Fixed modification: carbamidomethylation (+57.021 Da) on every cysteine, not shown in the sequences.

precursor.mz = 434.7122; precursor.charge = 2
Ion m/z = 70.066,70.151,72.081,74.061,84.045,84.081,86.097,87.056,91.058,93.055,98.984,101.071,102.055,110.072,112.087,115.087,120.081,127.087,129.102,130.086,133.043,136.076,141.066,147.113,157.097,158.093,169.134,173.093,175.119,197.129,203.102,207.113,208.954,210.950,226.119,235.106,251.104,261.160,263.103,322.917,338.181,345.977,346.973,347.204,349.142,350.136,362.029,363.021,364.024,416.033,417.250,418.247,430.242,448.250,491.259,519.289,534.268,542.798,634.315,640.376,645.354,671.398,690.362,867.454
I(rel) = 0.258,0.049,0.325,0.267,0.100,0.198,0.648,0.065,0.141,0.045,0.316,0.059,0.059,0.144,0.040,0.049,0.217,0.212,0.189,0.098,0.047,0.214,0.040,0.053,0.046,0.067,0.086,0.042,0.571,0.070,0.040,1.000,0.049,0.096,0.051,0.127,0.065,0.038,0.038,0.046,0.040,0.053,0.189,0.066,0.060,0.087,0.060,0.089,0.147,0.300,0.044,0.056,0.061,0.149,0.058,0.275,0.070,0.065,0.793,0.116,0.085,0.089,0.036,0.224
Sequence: SFDATATR (prob. 99%)
Mass error: +1.4 ppm; Share of listed intensity explained: 39%; Cleavages seen: 5 of 7; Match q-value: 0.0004
Fragment matches: 74.061 is imm T; 112.087 is imm R-NH3; 120.081 is imm F; 158.093 is y1-NH3; 175.119 is y1; 207.113 is a2; 235.106 is b2; 347.204 is y3; 350.136 is b3; 430.242 is y4-H2O; 448.250 is y4; 519.289 is y5; 634.315 is y6

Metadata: Species: Pseudomonas aeruginosa BWHPSA046. Recorded for this sample: strain: PAO1; material: total cell lysate; extract: streptavidin enrichment of desthiobiotin-clicked proteins. Proteins were subjected to digestion with trypsin. For these measurements the instrument was Q Exactive Plus. Fragment peaks have been charge-reduced to 1+ wherever their charge could be determined.